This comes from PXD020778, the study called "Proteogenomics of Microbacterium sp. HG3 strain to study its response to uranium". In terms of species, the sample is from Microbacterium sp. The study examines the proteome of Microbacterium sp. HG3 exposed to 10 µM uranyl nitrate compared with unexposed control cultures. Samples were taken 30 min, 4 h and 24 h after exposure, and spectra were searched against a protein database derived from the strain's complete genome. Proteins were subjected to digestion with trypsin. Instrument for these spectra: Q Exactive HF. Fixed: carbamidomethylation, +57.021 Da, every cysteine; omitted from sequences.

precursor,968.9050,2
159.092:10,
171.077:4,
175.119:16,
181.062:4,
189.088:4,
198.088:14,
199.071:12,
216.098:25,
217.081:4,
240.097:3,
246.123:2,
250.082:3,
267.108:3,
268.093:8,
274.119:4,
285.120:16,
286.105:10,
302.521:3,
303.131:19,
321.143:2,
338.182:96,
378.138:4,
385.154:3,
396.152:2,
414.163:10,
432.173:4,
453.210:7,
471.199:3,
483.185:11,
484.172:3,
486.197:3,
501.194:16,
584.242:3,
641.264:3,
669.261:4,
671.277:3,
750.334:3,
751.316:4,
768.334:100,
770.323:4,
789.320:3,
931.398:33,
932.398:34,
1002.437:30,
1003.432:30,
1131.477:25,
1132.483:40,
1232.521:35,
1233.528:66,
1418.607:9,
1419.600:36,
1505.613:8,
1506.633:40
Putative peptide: ESSQSWTEAYPSMDYR
Chance of being right: 0.99
Modified residues: none
Precursor error: +0.5 ppm
Matched intensity: 69%
Backbone bonds with an ion: 13 of 15
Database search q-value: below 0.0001
Residues whose order the peaks leave open: E1-S2, S3-Q4
Peak assignments: 768.334 y6 | 338.182 y2 | 1232.521 y10 | 932.398 y7 M+1 | 931.398 y7 | 1003.432 y8 M+1 | 1002.437 y8 | 1131.477 y9 | 216.098 int. SQ | 303.131 int. SSQ | 175.119 y1 | 501.194 b5-H2O | 285.120 int. SSQ-H2O | 198.088 int. SQ-H2O | 199.071 b2-H2O | 286.105 b3-H2O | 414.163 b4-H2O | 159.092 immonium W | 1418.607 y11 | 453.210 y3 | 217.081 b2 | 751.316 y6-NH3 | 274.119 int. SW | 432.173 b4 | 189.088 a2 | 671.277 y5 | 584.242 y4 | 750.334 y6-H2O | 246.123 int. SW-CO